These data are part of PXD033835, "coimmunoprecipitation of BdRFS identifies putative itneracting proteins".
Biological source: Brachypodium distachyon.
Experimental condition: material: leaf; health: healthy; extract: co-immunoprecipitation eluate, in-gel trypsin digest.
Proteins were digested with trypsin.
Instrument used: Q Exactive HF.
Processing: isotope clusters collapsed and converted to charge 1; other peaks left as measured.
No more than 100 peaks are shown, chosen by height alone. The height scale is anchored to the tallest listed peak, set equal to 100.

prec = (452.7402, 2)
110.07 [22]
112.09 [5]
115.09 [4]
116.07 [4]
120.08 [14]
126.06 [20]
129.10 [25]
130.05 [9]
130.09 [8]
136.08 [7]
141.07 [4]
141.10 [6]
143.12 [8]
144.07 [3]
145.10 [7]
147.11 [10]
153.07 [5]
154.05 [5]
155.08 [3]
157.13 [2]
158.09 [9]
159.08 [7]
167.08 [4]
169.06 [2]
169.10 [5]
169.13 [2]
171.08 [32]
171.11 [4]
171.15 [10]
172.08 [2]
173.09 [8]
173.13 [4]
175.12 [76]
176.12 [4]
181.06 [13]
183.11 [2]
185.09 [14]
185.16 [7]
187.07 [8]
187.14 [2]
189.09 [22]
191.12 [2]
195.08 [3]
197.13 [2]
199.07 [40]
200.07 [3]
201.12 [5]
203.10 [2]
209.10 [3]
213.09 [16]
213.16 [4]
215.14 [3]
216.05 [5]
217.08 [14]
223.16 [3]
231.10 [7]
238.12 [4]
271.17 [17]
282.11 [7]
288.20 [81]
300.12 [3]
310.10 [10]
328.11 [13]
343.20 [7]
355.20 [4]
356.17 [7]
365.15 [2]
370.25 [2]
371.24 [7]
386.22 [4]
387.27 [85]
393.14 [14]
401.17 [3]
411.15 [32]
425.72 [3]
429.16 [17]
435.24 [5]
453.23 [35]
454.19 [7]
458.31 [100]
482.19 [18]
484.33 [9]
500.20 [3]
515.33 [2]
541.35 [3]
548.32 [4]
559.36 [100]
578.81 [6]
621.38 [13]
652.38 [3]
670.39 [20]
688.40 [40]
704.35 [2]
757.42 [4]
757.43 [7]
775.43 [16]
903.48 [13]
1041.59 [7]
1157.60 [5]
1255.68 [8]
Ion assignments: 112.09 (R-NH3 immonium) | 143.12 (internal AV-CO) | 145.10 (internal TA-CO) | 155.08 (internal TA-H2O) | 158.09 (y1-NH3) | 171.11 (internal AV) | 173.09 (internal TA) | 175.12 (y1) | 176.12 (y1 iso1) | 185.16 (internal VL-CO) | 189.09 (a2) | 199.07 (b2-H2O) | 200.07 (b2-H2O iso1) | 203.10 (internal ET-CO) | 213.09 (internal ET-H2O) | 213.16 (internal VL) | 217.08 (b2) | 231.10 (internal ET) | 271.17 (y2-NH3) | 288.20 (y2) | 328.11 (b3-H2O) | 370.25 (y3-NH3) | 387.27 (y3) | 429.16 (b4-H2O) | 458.31 (y4) | 500.20 (b5-H2O) | 541.35 (y5-H2O) | 559.36 (y5) | 670.39 (y6-H2O) | 688.40 (y6) | 757.42 (y7-H2O) | 775.43 (y7)
Candidate: ESETAVLR
Reliability: 0.99
Theoretical neutral mass: 903.4662 Da
Precursor error: -0.3 ppm
Intensity explained: 58%
Backbone bonds with an ion: 7 of 7
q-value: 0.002
Source protein: Uncharacterized protein (LOC100827723, I1IQE0)
Species: Brachypodium distachyon
Termini: one end was not made by the enzyme
Stretches of unproven order: none